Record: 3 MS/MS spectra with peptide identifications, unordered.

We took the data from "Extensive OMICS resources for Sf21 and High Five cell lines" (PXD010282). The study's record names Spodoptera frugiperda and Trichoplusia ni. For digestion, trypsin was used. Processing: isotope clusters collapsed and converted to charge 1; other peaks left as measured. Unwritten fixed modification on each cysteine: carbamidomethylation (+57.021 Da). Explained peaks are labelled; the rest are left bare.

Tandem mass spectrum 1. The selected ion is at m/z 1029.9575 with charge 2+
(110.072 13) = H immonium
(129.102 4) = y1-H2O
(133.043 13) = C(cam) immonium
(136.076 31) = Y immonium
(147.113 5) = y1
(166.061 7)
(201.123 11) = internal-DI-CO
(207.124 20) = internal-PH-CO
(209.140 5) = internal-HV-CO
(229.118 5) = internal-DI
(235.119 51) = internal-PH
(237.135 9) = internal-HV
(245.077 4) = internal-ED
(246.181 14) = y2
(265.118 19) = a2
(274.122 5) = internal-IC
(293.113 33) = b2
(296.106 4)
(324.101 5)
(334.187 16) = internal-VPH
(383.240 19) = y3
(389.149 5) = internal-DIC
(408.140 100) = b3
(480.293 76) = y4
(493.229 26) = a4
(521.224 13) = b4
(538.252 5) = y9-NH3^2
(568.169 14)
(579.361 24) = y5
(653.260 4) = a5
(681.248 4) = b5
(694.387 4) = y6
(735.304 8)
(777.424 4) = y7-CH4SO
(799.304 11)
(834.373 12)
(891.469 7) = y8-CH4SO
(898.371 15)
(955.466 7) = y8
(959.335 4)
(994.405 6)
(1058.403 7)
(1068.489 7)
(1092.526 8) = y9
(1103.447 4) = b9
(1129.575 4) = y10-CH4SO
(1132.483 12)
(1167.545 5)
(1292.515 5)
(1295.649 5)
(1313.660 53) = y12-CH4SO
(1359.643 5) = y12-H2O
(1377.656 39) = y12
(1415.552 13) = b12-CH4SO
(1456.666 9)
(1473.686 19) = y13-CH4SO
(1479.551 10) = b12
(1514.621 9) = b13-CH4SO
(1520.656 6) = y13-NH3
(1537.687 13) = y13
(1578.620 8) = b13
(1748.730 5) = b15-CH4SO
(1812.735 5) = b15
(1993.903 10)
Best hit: YEDICPSTHNM(ox)DVPHVK selected as M+1 - 99%
Protein match: Eukaryotic translation initiation factor 5A (eIF-5A, P62925)
Order taken from the database: Y1-E2, P6-T8, N10-M11

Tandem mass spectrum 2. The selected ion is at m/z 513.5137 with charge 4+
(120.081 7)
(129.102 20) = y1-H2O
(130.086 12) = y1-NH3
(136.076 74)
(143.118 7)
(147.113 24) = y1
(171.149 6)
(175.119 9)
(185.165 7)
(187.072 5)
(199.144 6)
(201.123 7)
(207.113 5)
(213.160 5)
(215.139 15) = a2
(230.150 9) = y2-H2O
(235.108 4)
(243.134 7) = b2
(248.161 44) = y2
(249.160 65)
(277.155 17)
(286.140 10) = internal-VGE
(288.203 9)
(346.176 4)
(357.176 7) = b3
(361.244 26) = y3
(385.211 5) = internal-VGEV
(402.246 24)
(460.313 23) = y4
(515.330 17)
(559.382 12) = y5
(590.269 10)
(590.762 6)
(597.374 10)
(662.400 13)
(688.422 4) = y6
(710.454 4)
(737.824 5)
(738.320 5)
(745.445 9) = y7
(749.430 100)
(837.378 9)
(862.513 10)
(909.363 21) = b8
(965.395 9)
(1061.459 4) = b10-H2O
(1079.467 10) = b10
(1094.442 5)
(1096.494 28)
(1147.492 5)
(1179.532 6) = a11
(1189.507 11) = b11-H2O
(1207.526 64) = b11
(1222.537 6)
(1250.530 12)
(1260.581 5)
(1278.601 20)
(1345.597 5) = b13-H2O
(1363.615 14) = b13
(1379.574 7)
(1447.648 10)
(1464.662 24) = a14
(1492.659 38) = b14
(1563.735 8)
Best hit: LENLQASDLGQVGEVVITK and a calcium ion in place of two protons (+37.947 Da), position not fixed by the fragments - 90%
Protein match: Heat shock protein 60 (Hsp60, A0A2H1WYZ7)

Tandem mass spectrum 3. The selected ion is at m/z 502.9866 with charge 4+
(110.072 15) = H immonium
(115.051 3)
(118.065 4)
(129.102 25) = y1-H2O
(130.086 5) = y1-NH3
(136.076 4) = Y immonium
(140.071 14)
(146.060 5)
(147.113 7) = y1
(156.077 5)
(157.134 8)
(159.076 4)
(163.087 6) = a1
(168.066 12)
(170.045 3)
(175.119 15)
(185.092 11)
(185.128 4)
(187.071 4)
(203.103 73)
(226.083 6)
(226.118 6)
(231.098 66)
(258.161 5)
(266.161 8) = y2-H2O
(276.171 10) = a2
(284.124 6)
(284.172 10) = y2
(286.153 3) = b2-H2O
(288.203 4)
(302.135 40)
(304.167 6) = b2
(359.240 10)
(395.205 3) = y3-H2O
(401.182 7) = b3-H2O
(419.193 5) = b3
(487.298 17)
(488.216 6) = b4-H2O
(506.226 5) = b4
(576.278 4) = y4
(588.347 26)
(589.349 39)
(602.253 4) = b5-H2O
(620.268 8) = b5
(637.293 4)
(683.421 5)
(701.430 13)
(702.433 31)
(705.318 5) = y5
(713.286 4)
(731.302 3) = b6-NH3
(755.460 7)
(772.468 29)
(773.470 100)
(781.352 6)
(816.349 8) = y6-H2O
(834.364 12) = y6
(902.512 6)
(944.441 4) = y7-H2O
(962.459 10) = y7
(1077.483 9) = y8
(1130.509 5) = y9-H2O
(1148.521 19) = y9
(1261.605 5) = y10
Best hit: W(kyn)LDSNQLADKEEYEHK - 90%
Order taken from the database: W1-L2, Y13-E14